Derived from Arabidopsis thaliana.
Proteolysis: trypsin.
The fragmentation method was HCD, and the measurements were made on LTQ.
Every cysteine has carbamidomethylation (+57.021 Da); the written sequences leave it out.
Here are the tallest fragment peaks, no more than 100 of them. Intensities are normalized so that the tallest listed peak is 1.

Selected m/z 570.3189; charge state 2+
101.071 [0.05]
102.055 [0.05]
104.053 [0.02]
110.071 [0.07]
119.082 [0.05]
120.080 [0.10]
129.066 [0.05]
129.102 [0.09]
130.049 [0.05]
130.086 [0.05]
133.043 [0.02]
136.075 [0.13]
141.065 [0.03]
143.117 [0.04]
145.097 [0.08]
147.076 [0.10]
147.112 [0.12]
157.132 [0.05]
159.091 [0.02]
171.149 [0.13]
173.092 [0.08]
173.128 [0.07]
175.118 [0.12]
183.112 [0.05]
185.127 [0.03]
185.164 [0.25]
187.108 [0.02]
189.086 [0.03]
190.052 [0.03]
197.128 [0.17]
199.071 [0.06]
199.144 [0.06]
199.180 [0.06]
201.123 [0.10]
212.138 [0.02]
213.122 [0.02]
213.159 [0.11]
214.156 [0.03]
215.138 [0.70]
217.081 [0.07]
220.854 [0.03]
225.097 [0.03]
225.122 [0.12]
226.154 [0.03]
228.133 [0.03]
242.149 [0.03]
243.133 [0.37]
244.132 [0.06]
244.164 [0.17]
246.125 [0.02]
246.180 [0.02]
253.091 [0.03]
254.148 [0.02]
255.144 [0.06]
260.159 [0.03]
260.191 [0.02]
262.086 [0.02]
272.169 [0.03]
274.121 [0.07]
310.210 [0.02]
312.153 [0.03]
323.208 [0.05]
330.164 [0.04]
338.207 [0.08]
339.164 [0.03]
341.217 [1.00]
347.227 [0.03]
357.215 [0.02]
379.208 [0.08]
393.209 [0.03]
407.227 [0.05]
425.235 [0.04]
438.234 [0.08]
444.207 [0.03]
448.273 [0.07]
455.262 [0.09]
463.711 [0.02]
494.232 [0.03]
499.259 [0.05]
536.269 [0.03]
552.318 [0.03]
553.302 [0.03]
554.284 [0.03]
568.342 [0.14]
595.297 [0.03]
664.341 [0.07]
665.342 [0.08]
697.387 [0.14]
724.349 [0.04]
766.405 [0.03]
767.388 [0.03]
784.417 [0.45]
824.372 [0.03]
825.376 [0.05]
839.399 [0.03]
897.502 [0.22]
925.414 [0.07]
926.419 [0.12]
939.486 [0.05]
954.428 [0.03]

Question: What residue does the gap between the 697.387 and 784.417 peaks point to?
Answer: The spacing of 87.030 matches serine (S), whose residue mass is 87.032.

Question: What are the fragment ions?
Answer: y1 +K = 147.112 | y2 +P = 244.164 | y3 +P = 341.217 | y4 +N = 455.262 | y5 +L = 568.342 | y6 +E = 697.387 | y7 +S = 784.417 | y8 +L = 897.502 | b2 +EL = 243.133 | y1-H2O = 129.102 | y1-NH3 = 130.086 | y2-H2O = 226.154 | y3-H2O = 323.208 | y4-NH3 = 438.234 | y7-H2O = 766.405 | y7-NH3 = 767.388 | b2-H2O = 225.122 | b3-H2O = 338.207 | b4-H2O = 425.235 | b5-H2O = 554.284 | a1 = 102.055 | a2 = 215.138 | internal LS-CO = 173.128 | internal LS-H2O = 183.112 | internal SE-CO = 189.086 | internal SE-H2O = 199.071 | internal LS = 201.123 | internal SE = 217.081 | internal LN = 228.133 | internal LSE-H2O = 312.153 | internal LSE = 330.164 | internal SELN = 444.207

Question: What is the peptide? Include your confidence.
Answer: ELLSELNPPK
Probability correct: 99%
Other contenders: none found

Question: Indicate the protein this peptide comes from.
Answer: Probable 2-oxoacid dependent dioxygenase (GSL-OH, Q9SKK4), residues 322 to 331; it is shared, with other genes numbering 2.

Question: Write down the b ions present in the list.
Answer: b2.

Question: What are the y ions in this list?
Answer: y1, y2, y3, y4, y5, y6, y7 and y8.